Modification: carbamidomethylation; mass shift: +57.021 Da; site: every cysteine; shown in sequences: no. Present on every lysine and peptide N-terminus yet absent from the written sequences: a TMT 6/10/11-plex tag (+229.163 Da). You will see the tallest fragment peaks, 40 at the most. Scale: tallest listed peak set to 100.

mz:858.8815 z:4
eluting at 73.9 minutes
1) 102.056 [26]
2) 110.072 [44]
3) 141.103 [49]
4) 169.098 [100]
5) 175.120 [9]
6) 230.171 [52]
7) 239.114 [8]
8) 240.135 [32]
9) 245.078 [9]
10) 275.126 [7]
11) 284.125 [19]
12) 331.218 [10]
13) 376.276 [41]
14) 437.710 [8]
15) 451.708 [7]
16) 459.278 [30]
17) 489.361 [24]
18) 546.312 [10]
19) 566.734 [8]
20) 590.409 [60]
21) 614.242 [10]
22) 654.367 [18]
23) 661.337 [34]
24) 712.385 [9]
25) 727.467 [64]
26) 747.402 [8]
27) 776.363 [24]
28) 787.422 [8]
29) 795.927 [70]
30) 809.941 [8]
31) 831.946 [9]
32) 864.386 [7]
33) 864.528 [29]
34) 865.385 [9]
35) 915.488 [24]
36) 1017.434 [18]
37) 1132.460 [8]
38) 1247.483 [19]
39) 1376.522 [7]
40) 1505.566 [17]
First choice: TQSDDS[Phospho]GDDDEEPAAPADNSELHHTLK
Posterior probability: 0.99
Mods: phosphorylation on S6
Calculated mass: 3431.5044 Da
Error: -2.2 ppm
Intensity explained: 92%
Bonds covered: 14 of 26
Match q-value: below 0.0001
From protein: Oxysterol-binding protein 2 (Osbp2, Q5QNQ6)
Position in protein: 279-305
Protein's organism: Mus musculus
Neutral mass: 3431.497 Da
Ions assigned: y1+ +K = 376.276, y2+ +L = 489.361, y3+ +T = 590.409, y4+ +H = 727.467, y5+ +H = 864.528, y9++ = 654.367, y11++ +AD = 747.402, y12++ +P = 795.927, y15++ +PAA = 915.488, b1+ +T = 331.218, b2+ +Q = 459.278, b3+ +S = 546.312, b4+ +D = 661.337, b5+ +D = 776.363, b8-H3PO4+ = 1017.434, b9-H3PO4+ = 1132.460, b10-H3PO4+ = 1247.483, b11-H3PO4+ = 1376.522, b12-H3PO4+ = 1505.566, int(PA-CO) = 141.103, int(PA) = 169.098, int(HT) = 239.114, int(PAA) = 240.135, int(DE) = 245.078, int(HH) = 275.126, int(PAD) = 284.125, int(PADNSE) = 614.242, immonium E = 102.056, immonium H = 110.072, whole tag = 230.171

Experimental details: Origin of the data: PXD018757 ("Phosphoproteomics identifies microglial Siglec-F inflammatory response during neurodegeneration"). Taxonomy: Mus musculus. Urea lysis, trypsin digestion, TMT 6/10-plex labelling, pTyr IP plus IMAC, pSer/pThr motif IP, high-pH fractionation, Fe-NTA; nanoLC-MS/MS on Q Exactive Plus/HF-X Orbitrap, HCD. Recorded for this sample: method: TMT labelled, phosphopeptide enrichment, LC-MS/MS. For digestion, trypsin was used. Acquired with HCD fragmentation.